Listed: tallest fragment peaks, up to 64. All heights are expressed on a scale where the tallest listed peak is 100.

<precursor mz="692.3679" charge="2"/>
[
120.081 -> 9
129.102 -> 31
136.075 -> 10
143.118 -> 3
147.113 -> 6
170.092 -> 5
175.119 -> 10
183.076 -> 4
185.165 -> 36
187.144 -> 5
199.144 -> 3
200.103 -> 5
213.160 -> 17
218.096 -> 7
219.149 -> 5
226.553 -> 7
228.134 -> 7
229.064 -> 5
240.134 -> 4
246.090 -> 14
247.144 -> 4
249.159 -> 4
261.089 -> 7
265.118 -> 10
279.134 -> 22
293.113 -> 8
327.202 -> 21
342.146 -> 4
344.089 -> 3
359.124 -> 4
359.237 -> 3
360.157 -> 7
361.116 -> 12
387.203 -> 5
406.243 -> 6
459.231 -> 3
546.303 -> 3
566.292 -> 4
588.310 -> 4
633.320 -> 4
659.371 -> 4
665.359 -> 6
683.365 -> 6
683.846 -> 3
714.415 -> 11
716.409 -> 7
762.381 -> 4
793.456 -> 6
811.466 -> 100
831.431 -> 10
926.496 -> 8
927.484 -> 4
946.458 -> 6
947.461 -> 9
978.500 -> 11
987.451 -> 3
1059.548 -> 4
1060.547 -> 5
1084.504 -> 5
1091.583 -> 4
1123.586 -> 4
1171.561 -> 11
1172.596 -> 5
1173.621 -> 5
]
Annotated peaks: y1 +K (147.11), y7 (714.42), y8 +P (811.47), y9 +D (926.50), b2 +VI (213.16), b3 +N (327.20), y1-H2O (129.10), y8-H2O (793.46), a2 (185.17), precursor-H2O++ (683.37), internal VV (199.14), internal NM-CO (218.10), internal IN (228.13), internal NM (246.09), internal NMD (361.12), internal PPGNTV (566.29)
ID: VINMDPPGNTVVK (99%)
PTMs: none
Molecular formula: C60H102N16O19S
Calculated monoisotopic mass: 1382.7228 Da
Precursor error: -1.1 ppm
Matched intensity: 51%
Cleavages seen: 6 of 12
From protein: PASTA domain-containing protein (Ferpe_1940, H9UEP6)
Species: Fervidobacterium pennivorans
Precursor neutral mass: 1382.721 Da

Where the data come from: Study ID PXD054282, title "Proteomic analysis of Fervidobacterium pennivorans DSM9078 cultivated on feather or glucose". Sample: Fervidobacterium pennivorans DSM 9078. Sample conditions: strain: DSM 9078; genome: CP003260. Proteolysis was carried out with trypsin. Mass spectrometer: Orbitrap Exploris 480.